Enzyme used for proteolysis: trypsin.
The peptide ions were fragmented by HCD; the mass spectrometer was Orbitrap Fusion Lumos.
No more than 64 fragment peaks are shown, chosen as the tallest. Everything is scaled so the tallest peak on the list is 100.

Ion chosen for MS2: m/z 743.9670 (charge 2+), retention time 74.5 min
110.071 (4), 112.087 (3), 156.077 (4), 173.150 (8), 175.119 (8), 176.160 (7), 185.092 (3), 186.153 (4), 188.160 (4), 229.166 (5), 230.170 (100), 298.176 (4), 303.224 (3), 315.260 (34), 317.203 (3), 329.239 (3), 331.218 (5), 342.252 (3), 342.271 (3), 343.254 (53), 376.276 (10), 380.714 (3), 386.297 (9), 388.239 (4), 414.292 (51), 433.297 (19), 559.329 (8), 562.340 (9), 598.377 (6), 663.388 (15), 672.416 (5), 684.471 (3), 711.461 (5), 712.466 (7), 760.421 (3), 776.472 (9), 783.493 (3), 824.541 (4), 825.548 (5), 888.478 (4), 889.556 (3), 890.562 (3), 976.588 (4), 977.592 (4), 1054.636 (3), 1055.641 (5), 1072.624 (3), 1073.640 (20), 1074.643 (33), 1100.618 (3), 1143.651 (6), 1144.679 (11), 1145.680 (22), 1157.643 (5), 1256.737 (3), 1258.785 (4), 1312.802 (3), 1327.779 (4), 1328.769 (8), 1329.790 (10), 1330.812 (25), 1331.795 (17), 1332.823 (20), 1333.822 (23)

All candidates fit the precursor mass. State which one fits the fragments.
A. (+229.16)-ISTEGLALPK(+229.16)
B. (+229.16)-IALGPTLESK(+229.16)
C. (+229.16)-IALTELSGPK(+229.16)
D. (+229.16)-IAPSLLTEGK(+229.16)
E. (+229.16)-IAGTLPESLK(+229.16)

D ((+229.16)-IAPSLLTEGK(+229.16)).

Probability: 0.99
Ions assigned: 230.170 [cleaved tag], 298.176 [int PSL], 315.260 [a1], 343.254 [b1], 376.276 [y1], 386.297 [a2], 414.292 [b2], 433.297 [y2], 562.340 [y3], 598.377 [b4], 663.388 [y4], 711.461 [b5], 776.472 [y5], 824.541 [b6], 889.556 [y6], 976.588 [y7], 977.592 [y7 isotope], 1054.636 [b8], 1073.640 [y8], 1144.679 [y9]